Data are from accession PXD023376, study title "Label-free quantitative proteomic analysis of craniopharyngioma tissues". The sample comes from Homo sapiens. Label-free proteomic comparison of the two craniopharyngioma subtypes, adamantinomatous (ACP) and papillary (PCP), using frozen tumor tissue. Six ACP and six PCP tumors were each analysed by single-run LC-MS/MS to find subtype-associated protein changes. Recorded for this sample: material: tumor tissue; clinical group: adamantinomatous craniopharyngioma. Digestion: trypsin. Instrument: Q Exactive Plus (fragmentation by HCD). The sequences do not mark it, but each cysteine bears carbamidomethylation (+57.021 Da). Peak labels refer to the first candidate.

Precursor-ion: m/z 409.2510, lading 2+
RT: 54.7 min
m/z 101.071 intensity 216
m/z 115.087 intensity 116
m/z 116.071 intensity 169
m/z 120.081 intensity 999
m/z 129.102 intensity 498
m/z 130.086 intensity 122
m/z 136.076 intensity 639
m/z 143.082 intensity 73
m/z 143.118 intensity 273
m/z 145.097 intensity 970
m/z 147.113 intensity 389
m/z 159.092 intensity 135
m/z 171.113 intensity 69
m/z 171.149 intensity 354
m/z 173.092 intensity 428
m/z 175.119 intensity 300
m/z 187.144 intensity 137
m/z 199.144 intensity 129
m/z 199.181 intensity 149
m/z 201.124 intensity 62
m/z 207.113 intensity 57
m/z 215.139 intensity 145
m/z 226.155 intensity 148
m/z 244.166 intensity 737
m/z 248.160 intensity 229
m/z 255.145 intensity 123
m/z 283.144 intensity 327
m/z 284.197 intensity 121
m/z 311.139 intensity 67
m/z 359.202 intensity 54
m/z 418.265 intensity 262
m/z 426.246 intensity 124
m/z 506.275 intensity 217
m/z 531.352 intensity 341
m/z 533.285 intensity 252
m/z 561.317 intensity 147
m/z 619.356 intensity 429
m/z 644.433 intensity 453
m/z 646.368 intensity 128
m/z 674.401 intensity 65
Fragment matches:
| m/z | ion |
|---|---|
| 175.119 | y1 |
| 359.202 | y3 |
| 506.275 | y4 |
| 619.356 | y5 |
| 199.144 | b2 |
| 255.145 | y2-NH3 |
| 171.149 | a2 |
| 120.081 | F immonium |
Interpretation: VVLFSPR
Confidence in the match: tentative
Next best: VVIFSPR (tentative)